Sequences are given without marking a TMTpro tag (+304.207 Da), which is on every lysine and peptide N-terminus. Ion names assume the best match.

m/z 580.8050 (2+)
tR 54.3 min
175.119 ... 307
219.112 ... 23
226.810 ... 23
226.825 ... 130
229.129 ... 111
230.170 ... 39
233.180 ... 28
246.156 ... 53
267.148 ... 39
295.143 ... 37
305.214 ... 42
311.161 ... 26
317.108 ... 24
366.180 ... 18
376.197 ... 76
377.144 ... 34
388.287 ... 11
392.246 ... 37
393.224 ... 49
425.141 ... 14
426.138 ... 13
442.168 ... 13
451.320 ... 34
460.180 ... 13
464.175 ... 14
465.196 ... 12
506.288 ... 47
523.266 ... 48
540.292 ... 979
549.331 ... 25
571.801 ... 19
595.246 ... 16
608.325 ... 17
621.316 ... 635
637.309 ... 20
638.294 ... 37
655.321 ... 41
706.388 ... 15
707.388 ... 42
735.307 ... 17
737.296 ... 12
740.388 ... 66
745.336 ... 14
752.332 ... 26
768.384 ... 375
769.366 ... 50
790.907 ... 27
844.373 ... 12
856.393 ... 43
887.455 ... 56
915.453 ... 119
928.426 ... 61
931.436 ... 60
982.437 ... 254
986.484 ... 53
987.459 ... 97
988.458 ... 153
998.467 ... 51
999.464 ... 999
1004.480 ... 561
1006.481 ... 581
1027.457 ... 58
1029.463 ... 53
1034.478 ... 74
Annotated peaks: y1+ +R = 175.119; y2+ +A = 246.156; y3+ +F = 393.224; y4+ +F = 540.292; y5+ +D = 655.321; y6+ +N = 769.366; b1+ +S = 392.246; b2+ +N = 506.288; b3+ +D = 621.316; b4+ +F = 768.384; b5+ +F = 915.453; b6+ +A = 986.484; y2-NH3+ = 229.129; y3-NH3+ = 376.197; y4-NH3+ = 523.266; y5-H2O+ = 637.309; y5-NH3+ = 638.294; y6-NH3+ = 752.332; a4+ = 740.388; a5+ = 887.455; precursor-H2O++ = 571.801; int(FA) = 219.112; int(FF-CO) = 267.148; int(FF) = 295.143; int(FFA) = 366.180; int(NDF) = 377.144; cleaved tag = 305.214
Matches: {"SNDFFAR": "99%"}
Formula: C46[13C]7H78N12[15N]2O15; Theoretical neutral mass: 1159.5947 Da; Precursor mass error: +0.7 ppm; Intensity explained: 48%; Bonds covered: 6 of 6; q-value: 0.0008; Observed mass: 1159.595 Da; Order not shown by the fragments: none

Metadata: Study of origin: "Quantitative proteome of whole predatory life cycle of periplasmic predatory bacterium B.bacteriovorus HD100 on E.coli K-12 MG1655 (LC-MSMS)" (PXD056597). The sample comes from Bdellovibrio bacteriovorus HD100. Sample conditions: strain: HD100 and K-12 MG1655; material: cell pellet; genotype: wild type; medium: Ca/HEPES buffer. The sample was digested using trypsin. Note that the instrument was Orbitrap Fusion Lumos.